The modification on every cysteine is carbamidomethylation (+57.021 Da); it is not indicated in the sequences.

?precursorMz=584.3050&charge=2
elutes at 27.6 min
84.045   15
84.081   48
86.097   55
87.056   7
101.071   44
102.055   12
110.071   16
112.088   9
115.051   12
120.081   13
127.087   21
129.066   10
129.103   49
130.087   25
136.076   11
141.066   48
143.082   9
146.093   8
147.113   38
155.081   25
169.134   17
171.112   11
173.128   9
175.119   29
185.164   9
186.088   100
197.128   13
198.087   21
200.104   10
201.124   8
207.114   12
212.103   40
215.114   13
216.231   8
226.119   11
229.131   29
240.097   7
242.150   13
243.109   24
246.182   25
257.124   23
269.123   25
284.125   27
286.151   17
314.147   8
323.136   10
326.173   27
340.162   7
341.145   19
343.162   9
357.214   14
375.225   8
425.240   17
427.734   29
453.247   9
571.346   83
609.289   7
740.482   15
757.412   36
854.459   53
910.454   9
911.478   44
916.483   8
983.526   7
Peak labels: 84.045 -> immonium E-H2O | 84.081 -> immonium K-NH3 | 87.056 -> a2 | 102.055 -> immonium E | 115.051 -> b2 | 129.103 -> y1-H2O | 130.087 -> y1-NH3 | 147.113 -> y1 | 186.088 -> b3 | 200.104 -> GAA internal | 212.103 -> GPG internal | 226.119 -> AGP internal | 229.131 -> a4 | 246.182 -> y2 | 257.124 -> b4 | 284.125 -> PGE internal | 286.151 -> a5 | 314.147 -> b5 | 326.173 -> EPV internal | 341.145 -> GPGE internal | 357.214 -> y3-H2O | 375.225 -> y3 | 425.240 -> PVEV internal | 427.734 -> y8++ | 571.346 -> y5 | 609.289 -> PGEPVE internal | 757.412 -> y7 | 854.459 -> y8 | 911.478 -> y9
First choice: GGAAGPGEPVEVK, probability 99%
Molecular formula: C50H82N14O18; Calculated monoisotopic mass: 1166.5932 Da; Matched intensity: 60%; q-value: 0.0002; Organism: Homo sapiens; Stretches of unproven order: G7-E8, P9-V10

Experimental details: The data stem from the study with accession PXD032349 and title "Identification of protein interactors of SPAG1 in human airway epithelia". Origin (species): Homo sapiens. Digestion was done with trypsin. Mass spectrometer Q Exactive HF, fragmentation HCD.